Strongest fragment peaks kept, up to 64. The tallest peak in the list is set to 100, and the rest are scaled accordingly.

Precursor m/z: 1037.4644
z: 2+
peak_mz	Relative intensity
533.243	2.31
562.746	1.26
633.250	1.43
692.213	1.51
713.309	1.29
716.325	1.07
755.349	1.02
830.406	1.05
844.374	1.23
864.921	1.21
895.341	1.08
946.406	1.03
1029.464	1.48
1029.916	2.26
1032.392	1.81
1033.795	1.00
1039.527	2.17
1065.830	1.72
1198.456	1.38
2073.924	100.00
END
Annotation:
ion	m/z
y4	533.243
y7	895.341
y8	1032.392
y15++	844.374
b8-H2O	713.309
precursor	2073.924
Match: AVSEEGASVLVHC(cam)SDGWDR, probability 60%; anything else, probability 40%

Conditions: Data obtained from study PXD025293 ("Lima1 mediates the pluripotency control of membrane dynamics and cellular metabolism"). Sampled organism(s): Mus musculus. Experimental condition: treatment: proximity-dependent biotinylation of Lima1 interactors; extract: anti-biotin antibody enrichment of biotinylated peptides. The digestion used trypsin. Note that the instrument was timsTOF Pro. Where isotope peaks gave a fragment's charge, it was converted to its singly charged m/z.